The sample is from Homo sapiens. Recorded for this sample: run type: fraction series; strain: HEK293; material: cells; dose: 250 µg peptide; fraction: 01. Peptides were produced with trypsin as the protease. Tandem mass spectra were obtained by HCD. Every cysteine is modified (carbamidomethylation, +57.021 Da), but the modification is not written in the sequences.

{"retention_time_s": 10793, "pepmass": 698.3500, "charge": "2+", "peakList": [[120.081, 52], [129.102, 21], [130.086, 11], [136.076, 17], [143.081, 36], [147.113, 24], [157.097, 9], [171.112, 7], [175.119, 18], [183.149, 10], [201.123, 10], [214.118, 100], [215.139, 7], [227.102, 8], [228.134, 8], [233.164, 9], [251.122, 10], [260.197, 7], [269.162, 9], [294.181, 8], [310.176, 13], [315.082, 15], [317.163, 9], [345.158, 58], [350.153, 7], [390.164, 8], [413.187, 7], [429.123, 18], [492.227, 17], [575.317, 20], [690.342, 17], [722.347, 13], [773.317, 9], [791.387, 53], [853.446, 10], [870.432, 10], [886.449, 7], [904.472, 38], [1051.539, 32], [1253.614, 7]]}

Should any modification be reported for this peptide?
Yes, modified as follows: carbamylation on the N-terminus.

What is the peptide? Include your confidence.
1) (carb)-VAMFLTDSNNIK (99%)

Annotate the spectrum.
147.113 = y1 +K, 260.197 = y2 +I, 575.317 = y5 +SNN, 690.342 = y6 +D, 791.387 = y7 +T, 904.472 = y8 +L, 1051.539 = y9 +F, 1253.614 = y11 +AM, 143.081 = b1 +(carb)-V, 214.118 = b2 +A, 345.158 = b3 +M, 492.227 = b4 +F, 129.102 = y1-H2O, 130.086 = y1-NH3, 317.163 = a3, 215.139 = int(LT), 228.134 = int(NI), 350.153 = int(AMF), 120.081 = F immonium

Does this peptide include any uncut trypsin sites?
No missed sites.

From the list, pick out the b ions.
b1, b2, b3 and b4.